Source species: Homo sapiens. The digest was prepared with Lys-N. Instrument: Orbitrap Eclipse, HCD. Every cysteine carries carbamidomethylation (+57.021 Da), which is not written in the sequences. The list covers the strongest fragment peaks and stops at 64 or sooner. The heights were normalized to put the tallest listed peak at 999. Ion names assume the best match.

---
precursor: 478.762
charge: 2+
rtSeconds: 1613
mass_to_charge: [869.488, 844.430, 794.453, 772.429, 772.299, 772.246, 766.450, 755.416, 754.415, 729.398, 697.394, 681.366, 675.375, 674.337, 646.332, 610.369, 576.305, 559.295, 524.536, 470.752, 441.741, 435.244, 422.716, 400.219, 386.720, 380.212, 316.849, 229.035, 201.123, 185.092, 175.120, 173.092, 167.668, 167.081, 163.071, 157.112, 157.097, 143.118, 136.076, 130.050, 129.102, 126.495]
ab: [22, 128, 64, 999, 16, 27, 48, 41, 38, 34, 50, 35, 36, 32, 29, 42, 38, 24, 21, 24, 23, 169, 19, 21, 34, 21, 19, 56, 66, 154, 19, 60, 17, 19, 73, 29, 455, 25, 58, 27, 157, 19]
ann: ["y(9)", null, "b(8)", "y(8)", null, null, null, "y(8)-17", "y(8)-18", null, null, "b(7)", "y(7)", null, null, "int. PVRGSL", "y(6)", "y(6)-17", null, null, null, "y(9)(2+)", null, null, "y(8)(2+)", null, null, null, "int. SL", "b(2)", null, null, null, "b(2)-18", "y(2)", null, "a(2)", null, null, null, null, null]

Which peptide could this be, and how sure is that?
SPPVRGSLSG, probability 99%

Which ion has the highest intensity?
The ion y(8) gives the peak at m/z 772.429; it corresponds to the last 8 residues (PVRGSLSG), charge 1+.